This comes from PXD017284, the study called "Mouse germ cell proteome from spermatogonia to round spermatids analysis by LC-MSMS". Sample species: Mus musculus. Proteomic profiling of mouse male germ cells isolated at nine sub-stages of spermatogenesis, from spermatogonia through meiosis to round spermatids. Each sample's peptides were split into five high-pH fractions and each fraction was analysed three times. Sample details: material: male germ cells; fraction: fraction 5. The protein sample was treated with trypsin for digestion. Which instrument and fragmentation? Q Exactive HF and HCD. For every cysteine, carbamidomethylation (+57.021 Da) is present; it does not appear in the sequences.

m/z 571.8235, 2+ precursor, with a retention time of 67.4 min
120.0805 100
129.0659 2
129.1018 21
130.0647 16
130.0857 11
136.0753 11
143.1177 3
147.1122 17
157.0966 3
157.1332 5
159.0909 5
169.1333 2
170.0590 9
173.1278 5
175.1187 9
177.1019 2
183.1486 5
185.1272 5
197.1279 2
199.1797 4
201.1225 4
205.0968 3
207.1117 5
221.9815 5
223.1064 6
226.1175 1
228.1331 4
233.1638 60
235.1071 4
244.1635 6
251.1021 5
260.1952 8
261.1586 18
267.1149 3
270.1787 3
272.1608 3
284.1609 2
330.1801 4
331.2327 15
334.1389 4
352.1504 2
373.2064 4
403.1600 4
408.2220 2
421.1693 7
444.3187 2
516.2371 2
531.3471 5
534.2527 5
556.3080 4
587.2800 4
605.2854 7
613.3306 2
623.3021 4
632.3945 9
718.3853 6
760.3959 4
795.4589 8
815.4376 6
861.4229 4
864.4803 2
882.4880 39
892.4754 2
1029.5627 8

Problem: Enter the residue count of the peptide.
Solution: 10 amino acid residues.

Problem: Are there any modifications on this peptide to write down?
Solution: No modification to report.

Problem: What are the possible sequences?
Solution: LFSYTSIALK (0.99)

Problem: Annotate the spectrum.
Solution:
  147.11 y1+
  260.20 y2+
  331.23 y3+
  444.32 y4+
  531.35 y5+
  632.39 y6+
  795.46 y7+
  882.49 y8+
  1029.56 y9+
  261.16 b2+
  129.10 y1-H2O+
  130.09 y1-NH3+
  864.48 y8-H2O+
  330.18 b3-H2O+
  233.16 a2+
  157.13 int IA-CO
  173.13 int SI-CO
  185.13 int IA
  201.12 int SI
  207.11 int FS-CO
  223.11 int SY-CO
  235.11 int FS
  251.10 int SY
  272.16 int SIA
  334.14 int SYT-H2O
  352.15 int SYT
  373.21 int TSIA
  120.08 immonium F
  136.08 immonium Y

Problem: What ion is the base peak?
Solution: The peak at m/z 120.0805 comes from immonium F, that is, the immonium ion of phenylalanine.

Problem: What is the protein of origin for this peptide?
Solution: NHL repeat-containing protein 2 (Nhlrc2, Q8BZW8), residues 187 to 196.

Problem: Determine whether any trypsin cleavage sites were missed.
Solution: No missed cleavages.